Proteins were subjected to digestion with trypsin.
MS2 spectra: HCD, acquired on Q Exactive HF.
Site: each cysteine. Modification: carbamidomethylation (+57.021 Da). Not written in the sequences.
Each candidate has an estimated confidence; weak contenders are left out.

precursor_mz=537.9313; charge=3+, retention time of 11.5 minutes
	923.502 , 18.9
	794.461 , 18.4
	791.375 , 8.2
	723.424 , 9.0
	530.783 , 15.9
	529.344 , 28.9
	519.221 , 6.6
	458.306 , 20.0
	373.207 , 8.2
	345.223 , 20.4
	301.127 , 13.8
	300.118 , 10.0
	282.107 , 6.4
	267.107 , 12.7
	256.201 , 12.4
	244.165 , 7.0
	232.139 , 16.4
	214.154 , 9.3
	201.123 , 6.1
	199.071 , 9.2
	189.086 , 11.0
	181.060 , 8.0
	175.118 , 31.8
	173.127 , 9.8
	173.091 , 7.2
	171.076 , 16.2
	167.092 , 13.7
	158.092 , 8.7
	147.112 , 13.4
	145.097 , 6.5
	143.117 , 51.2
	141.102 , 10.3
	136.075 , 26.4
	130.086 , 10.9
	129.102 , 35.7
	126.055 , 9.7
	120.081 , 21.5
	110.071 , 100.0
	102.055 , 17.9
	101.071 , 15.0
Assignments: 175.118 is y1 +R | 232.139 is y2 +G | 345.223 is y3 +I | 458.306 is y4 +I | 529.344 is y5 +A | 723.424 is y7 +GH | 794.461 is y8 +A | 923.502 is y9 +E | 530.783 is y10^2+ +H | 158.092 is y1-NH3 | 199.071 is b2-H2O | 300.118 is b3-H2O | 102.055 is a1 | 189.086 is a2 | 145.097 is internal TA-CO | 173.091 is internal TA | 267.107 is internal HE | 301.127 is internal YH | 110.071 is imm(H) | 136.075 is imm(Y)
Ranked matches:
- ESTAYHEAGHAIIGR (confidence 0.99)
Calculated monoisotopic mass: 1610.7801 Da | Mass error: -5.0 ppm | Bonds covered: 9 of 14 | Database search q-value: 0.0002